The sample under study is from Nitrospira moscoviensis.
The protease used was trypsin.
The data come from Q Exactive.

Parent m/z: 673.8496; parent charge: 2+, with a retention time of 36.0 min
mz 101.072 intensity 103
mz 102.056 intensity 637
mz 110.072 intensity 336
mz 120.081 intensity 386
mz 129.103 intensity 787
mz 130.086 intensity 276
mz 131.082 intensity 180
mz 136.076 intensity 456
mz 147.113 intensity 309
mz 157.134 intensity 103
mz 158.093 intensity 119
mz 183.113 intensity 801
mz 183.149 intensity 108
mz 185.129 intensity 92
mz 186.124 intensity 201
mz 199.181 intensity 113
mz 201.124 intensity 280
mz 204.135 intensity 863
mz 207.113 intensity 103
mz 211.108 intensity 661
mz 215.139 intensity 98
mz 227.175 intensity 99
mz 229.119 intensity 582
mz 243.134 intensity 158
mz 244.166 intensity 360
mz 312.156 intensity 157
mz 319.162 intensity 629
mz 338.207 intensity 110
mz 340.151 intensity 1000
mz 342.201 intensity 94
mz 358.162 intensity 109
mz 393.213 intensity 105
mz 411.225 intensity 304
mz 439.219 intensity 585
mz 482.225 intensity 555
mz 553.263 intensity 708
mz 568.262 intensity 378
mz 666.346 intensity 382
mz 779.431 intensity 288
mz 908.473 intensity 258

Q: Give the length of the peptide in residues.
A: It contains 12 residues.

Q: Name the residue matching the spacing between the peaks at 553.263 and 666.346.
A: For a gap of 113.083, the match is leucine or isoleucine (L/I), with residue mass 113.084.

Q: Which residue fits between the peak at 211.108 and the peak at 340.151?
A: It works out to 129.043, which fits glutamate (E) (residue mass 129.043).

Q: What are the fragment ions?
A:
m/z 147.113: y1 +K
m/z 204.135: y2 +G
m/z 319.162: y3 +D
m/z 482.225: y4 +Y
m/z 553.263: y5 +A
m/z 666.346: y6 +L
m/z 779.431: y7 +L
m/z 908.473: y8 +E
m/z 211.108: b2 +[Gln->pyro-Glu]-QV
m/z 340.151: b3 +E
m/z 439.219: b4 +V
m/z 568.262: b5 +E
m/z 129.103: y1-H2O
m/z 130.086: y1-NH3
m/z 186.124: y2-H2O
m/z 183.113: a2
m/z 312.156: a3
m/z 411.225: a4
m/z 157.134: int. LA-CO
m/z 185.129: int. LA
m/z 199.181: int. LL-CO
m/z 201.124: int. VE-CO
m/z 215.139: int. EL-CO
m/z 227.175: int. LL
m/z 229.119: int. VE
m/z 243.134: int. EL
m/z 342.201: int. VEL
m/z 358.162: int. EVE
m/z 101.072: Imm-Q
m/z 102.056: Imm-E
m/z 136.076: Imm-Y

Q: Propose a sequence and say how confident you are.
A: [Gln->pyro-Glu]-QVEVELLAYDGK - almost certain

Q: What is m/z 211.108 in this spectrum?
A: The signal at m/z 211.108 is annotated b2: the first 2 residues (QV), charge 1+.

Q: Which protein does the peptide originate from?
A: HEAT repeat domain-containing protein (NITMOv2_4495, A0A0K2GJ17), residues 39 to 50.

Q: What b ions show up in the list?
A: b2, b3, b4 and b5.

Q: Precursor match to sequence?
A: Theoretical m/z = 673.8456, thus error = +6.0 ppm.